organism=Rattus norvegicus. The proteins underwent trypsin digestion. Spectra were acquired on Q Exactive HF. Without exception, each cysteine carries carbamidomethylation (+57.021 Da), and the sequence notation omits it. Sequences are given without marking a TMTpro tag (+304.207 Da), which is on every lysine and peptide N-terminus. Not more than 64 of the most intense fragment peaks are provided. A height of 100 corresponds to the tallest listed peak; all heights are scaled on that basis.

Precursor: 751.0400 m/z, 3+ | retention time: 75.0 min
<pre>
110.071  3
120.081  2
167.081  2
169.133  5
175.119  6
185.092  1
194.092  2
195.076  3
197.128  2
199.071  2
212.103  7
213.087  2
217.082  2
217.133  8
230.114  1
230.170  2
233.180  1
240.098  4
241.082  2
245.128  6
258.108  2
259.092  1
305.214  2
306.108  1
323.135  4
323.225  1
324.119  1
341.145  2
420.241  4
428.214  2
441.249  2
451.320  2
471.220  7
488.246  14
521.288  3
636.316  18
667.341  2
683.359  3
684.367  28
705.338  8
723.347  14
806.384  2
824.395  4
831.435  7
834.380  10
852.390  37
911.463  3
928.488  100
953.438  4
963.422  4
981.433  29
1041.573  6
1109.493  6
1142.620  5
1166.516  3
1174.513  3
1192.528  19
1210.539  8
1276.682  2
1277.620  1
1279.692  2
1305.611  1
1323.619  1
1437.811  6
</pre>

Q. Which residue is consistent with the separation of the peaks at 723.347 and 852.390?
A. For a gap of 129.043, the match is glutamate (E), with residue mass 129.043.

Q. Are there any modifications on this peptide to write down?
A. Nope.

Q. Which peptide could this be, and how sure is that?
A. DTDSEEQTLPFPVPSER 99%

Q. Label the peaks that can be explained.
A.
120.081 F immonium
167.081 PS-H2O internal
169.133 PV-CO internal
175.119 y1
185.092 PS internal
197.128 PV internal
199.071 TD-H2O internal
212.103 QT-H2O internal
217.082 TD internal
217.133 PF-CO internal
230.114 QT internal
240.098 EQ-H2O internal
241.082 EE-H2O internal
245.128 PF internal
258.108 EQ internal
259.092 EE internal
305.214 tag ion
420.241 b1
441.249 PFPV internal
471.220 y4-NH3
488.246 y4
521.288 b2
636.316 b3
667.341 y6-NH3
684.367 y6
705.338 b4-H2O
723.347 b4
824.395 a5
831.435 y7
834.380 b5-H2O
852.390 b5
911.463 y8-NH3
928.488 y8
953.438 a6
963.422 b6-H2O
981.433 b6
1041.573 y9
1109.493 b7
1142.620 y10
1192.528 b8-H2O
1210.539 b8
1305.611 b9-H2O
1323.619 b9

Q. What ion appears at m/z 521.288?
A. m/z 521.288: b2, the first 2 residues (DT), charge 1+.

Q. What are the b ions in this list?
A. b1, b2, b3, b4, b5, b6, b7, b8 and b9.